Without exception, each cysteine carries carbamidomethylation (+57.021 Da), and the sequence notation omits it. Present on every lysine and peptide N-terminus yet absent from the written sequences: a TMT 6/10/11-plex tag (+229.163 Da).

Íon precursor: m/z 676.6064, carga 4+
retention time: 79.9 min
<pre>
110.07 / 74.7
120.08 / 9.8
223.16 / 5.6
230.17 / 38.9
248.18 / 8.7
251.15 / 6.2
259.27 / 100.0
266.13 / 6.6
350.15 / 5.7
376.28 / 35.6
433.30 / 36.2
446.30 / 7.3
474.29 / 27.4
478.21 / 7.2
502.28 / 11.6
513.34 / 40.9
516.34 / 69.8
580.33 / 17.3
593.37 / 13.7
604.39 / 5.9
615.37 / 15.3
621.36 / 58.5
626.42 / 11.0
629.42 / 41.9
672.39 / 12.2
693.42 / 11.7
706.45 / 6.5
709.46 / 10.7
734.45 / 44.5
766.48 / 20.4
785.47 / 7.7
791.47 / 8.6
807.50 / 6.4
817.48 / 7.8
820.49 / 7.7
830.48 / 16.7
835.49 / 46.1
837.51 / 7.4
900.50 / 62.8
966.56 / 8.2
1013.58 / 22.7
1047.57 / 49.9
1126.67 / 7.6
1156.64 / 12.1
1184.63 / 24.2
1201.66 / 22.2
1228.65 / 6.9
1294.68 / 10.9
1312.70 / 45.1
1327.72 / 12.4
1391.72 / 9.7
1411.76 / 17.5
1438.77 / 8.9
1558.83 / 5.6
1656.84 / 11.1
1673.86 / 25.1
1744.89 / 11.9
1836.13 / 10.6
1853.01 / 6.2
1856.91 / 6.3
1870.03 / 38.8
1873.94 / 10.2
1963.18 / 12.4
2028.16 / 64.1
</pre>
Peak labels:
376.28: y1
433.30: y2
580.33: y3
693.42: y4
830.48: y5
1391.72: y10
1656.84: y12
474.29: b2
621.36: b3
734.45: b4
835.49: b5
1047.57: b7
1184.63: b8
1312.70: b9
1411.76: b10
1558.83: b11
1673.86: b12
1744.89: b13
1873.94: b14
516.34: y3-CH4SO
629.42: y4-CH4SO
766.48: y5-CH4SO
966.56: y7-CH4SO
1228.65: y9-CH4SO
1327.72: y10-CH4SO
817.48: b5-H2O
1294.68: b9-H2O
1856.91: b14-NH3
446.30: a2
593.37: a3
706.45: a4
807.50: a5
1156.64: a8
223.16: HL-CO internal
251.15: HL internal
266.13: HQ internal
350.15: PDH internal
478.21: PDHQ internal
110.07: Imm-H
120.08: Imm-F
230.17: whole tag
Best hit: PFFLTPDHQVFDAEHLM[Oxidation]GK
How sure: high, 99%
Mods: oxidation on M17
Theoretical neutral mass: 2702.3932 Da
Error: +1.2 ppm
From protein: Inosine-5'-monophosphate dehydrogenase (guaB, P21879)
Protein's organism: Bacillus subtilis
Observed mass: 2702.396 Da
Residues whose order the peaks leave open: P1-F2, P6-D7

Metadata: The sample was sourced from Bacillus subtilis PY79. Recorded for this sample: strain: PY79; material: mature spores; extract: high pH reversed-phase peptide fraction; fraction: 6. The digestion used trypsin. Instrument = Orbitrap Fusion.